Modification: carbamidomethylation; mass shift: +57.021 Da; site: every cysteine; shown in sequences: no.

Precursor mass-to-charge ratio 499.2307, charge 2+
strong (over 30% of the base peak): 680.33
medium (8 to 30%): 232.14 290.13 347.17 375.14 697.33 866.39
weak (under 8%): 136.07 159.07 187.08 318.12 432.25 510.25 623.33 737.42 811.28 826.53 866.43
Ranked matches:
1) MWGLYDGR, probability 0.99
PTMs: none
Molecular formula: C45H64N12O12S
Theoretical neutral mass: 996.4487 Da
Matched intensity: 73%
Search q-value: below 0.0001
Protein match: Cytochrome P450 3A13 (Cyp3a13, Q64464)
Location: 71-78
Protein's organism: Mus musculus
Annotated peaks: y(2) 232.14, y(3) 347.17, y(6) 680.33, y(7) 866.43, b(2) 318.12, b(3) 375.14, a(2) 290.13, immonium Y 136.07

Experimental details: organism=Mus musculus. Proteolytic enzyme: trypsin. Spectra were acquired on TripleTOF 5600.